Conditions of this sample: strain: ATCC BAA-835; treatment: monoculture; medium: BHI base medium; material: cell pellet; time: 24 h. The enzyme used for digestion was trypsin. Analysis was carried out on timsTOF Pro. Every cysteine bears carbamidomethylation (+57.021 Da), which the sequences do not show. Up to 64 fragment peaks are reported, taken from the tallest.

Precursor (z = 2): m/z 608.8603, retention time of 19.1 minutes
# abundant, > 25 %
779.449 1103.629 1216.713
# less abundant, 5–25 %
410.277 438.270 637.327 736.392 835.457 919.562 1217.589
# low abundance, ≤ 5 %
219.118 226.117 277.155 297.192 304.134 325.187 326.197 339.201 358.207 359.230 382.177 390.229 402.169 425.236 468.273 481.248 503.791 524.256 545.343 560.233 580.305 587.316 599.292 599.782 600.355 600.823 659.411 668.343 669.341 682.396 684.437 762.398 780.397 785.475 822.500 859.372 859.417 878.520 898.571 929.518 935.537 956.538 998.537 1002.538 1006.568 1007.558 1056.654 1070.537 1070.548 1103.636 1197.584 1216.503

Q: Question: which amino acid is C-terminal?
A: Arginine (R).

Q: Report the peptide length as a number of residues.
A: Residue count: 12.

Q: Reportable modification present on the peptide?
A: Negative.

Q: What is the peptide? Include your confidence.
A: IPAGVPHSVIAR [99%]

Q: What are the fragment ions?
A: 545.343 is y5, 682.396 is y6, 779.449 is y7, 390.229 is y7 2+, 878.520 is y8, 935.537 is y9, 468.273 is y9 2+, 1006.568 is y10, 503.791 is y10 2+, 1103.629 is y11, 339.201 is b4, 438.270 is b5, 410.277 is a5, 1216.713 is parent, 226.117 is internal PAG, 325.187 is internal PAGV

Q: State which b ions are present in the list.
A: b4 and b5.

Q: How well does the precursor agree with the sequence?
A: Calculated m/z: 608.8617; error: -2.3 ppm.